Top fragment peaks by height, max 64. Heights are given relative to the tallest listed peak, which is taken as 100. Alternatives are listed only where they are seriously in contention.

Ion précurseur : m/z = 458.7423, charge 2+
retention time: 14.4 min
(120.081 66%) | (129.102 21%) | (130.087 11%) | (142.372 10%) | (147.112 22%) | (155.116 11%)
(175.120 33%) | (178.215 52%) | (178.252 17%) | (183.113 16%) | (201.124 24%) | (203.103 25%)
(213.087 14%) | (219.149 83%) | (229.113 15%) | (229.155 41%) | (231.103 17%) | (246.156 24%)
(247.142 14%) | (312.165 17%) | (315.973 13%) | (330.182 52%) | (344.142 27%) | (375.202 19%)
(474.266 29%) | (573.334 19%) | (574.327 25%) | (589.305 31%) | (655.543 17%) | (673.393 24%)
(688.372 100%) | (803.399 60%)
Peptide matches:
- LDDVVEAR 0.99
PTMs: none
Elemental formula: C38H65N11O15
Share of listed intensity explained: 35%
Cleavages seen: 7 of 7
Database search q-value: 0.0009
Protein: Uncharacterized protein (I4F81_010311, A0ACC3CCA3)
Position in protein: 97-104
Neutral mass: 915.470 Da
Stretches of unproven order: none
Matched peaks:
688.372	y(6)+
803.399	y(7)+
175.120	y(1)+
474.266	y(4)+
344.142	b(3)+
246.156	y(2)+
201.124	a(2)+
375.202	y(3)+
573.334	y(5)+

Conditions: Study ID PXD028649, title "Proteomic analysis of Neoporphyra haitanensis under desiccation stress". The sample under study is from Pyropia haitanensis. Conditions of this sample: material: thalli; treatment: hydrated (control). The proteins had been digested by trypsin. Note that the data were acquired on Orbitrap Fusion Lumos with HCD fragmentation.